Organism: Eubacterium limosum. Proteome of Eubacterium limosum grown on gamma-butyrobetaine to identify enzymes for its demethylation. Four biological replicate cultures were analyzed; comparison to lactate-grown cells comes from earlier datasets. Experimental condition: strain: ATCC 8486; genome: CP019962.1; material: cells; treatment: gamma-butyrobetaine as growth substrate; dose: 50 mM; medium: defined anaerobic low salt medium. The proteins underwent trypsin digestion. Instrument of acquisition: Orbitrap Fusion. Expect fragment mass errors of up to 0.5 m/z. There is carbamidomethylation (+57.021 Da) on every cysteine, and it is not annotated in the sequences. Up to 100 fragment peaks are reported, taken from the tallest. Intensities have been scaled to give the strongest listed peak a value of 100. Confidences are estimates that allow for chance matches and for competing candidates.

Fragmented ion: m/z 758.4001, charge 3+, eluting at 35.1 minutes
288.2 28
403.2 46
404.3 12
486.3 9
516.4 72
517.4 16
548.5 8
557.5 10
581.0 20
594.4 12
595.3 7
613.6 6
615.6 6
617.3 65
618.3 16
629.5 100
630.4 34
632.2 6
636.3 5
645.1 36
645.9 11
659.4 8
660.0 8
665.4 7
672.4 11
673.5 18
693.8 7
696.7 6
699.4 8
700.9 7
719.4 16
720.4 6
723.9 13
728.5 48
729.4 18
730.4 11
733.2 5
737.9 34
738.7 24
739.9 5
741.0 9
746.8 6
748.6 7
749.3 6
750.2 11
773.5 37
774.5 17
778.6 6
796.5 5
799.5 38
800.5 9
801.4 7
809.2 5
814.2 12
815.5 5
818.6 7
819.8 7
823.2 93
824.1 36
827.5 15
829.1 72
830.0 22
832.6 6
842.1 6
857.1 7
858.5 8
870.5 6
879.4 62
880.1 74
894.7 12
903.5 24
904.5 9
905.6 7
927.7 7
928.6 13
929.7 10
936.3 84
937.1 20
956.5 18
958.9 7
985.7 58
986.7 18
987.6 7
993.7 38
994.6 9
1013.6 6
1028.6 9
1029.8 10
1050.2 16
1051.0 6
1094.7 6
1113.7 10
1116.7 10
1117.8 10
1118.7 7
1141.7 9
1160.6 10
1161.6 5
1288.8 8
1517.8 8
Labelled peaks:
m/z 288.2: y2
m/z 403.2: y3
m/z 516.4: y4
m/z 629.5: y5
m/z 728.5: y6
m/z 799.5: y7
m/z 928.6: y8
m/z 985.7: y9
m/z 1113.7: y10
m/z 557.5: y10++
m/z 659.4: y12++
m/z 723.9: y13++
m/z 829.1: y15++
m/z 894.7: y16++
m/z 486.3: b4
m/z 617.3: b5
m/z 827.5: b7
m/z 956.5: b8
m/z 1013.6: b9
m/z 1160.6: b10
m/z 581.0: b10++
m/z 1288.8: b11
m/z 645.1: b11++
m/z 673.5: b12++
m/z 737.9: b13++
m/z 773.5: b14++
m/z 823.2: b15++
m/z 879.4: b16++
m/z 936.3: b17++
m/z 993.7: b18++
m/z 1050.2: b19++
m/z 870.5: b16-H2O++
m/z 404.3: y3 iso1
m/z 517.4: y4 iso1
m/z 618.3: b5 iso1
m/z 630.4: y5 iso1
m/z 729.4: y6 iso1
m/z 800.5: y7 iso1
m/z 986.7: y9 iso1
m/z 1161.6: b10 iso1
Interpretation: KIDEMPIEGFQGEAVIIDLR
Match probability: 0.99
Not ruled out: none close
Precursor mass error: +0.5 ppm | Explained intensity: 66% | Bond coverage: 15 of 19 | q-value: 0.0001